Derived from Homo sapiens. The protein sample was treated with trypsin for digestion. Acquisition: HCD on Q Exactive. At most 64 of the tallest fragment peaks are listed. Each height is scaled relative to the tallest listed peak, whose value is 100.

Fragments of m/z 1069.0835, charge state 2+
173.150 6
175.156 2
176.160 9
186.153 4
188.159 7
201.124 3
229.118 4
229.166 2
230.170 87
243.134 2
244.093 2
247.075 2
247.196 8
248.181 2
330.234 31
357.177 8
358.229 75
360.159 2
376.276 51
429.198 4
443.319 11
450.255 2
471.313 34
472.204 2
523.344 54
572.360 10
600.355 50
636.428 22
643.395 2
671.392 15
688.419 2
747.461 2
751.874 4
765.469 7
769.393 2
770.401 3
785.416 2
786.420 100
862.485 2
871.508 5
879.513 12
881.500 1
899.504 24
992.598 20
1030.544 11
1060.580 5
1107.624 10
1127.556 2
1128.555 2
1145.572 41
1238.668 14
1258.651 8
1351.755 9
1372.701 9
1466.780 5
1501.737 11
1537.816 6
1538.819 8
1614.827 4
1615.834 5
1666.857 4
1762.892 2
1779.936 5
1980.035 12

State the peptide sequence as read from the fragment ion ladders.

With m/z 1069.0835 and charge 2+, the precursor has a neutral mass of 2136.152 Da.

y series, read from the C-terminus, beginning at water plus a proton (19.018):
y1 376.276: +357.258 = K(+229.16)
y2 523.344: +147.068 = F
y3 636.428: +113.084 = L/I
y4 765.469: +129.041 = E
y5 879.513: +114.044 = N
y6 992.598: +113.085 = L/I
y7 1107.624: +115.026 = D
y8 1238.668: +131.044 = M
y9 1351.755: +113.087 = L/I
y10 1466.780: +115.025 = D
y11 1537.816: +71.036 = A
y12 1666.857: +129.041 = E
y13 1779.936: +113.079 = L/I
Remaining mass between the last y ion and MH+: 357.22 = Q with the terminal +229.16

We read the b series from the N-terminus, starting from a proton (1.007):
b1 358.229: +357.222 = Q with the terminal +229.16
b2 471.313: +113.084 = L/I
b3 600.355: +129.042 = E
b4 671.392: +71.037 = A
b5 786.420: +115.028 = D
b6 899.504: +113.084 = L/I
b7 1030.544: +131.040 = M
b8 1145.572: +115.028 = D
b9 1258.651: +113.079 = L/I
b10 1372.701: +114.050 = N
b11 1501.737: +129.036 = E
b12 1614.827: +113.090 = L/I
Remaining mass between the last b ion and MH+ - H2O: 504.32 = perhaps F + K(+229.16) (order unknown)

The peptide [TMT6plex]-QLEADIMDINEIFK[TMT6plex] is the match, with a theoretical mass of 2136.154 Da. The ladders do not distinguish L from I.

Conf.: 0.99
Marked peaks:
- internal DI-CO, 201.12
- internal DI, 229.12
- whole tag, 230.17
- internal LE, 243.13
- internal NE, 244.09
- internal MD, 247.08
- a1, 330.23
- internal INE, 357.18
- b1, 358.23
- internal DIM, 360.16
- y1, 376.28
- internal LEAD, 429.20
- a2, 443.32
- b2, 471.31
- internal DINE, 472.20
- y2, 523.34
- a3, 572.36
- b3, 600.36
- y3, 636.43
- a4, 643.40
- b4, 671.39
- y4-H2O, 747.46
- y4, 765.47
- b5-NH3, 769.39
- b5, 786.42
- y5-NH3, 862.49
- a6, 871.51
- y5, 879.51
- b6-H2O, 881.50
- b6, 899.50
- y6, 992.60
- b7, 1030.54
- precursor-NH3^2+, 1060.58
- y7, 1107.62
- b8-H2O, 1127.56
- b8-NH3, 1128.56
- b8, 1145.57
- y8, 1238.67
- b9, 1258.65
- y9, 1351.76
- b10, 1372.70
- y10, 1466.78
- b11, 1501.74
- y11, 1537.82
- y11 isotope, 1538.82
- b12, 1614.83
- b12 isotope, 1615.83
- y12, 1666.86
- y13, 1779.94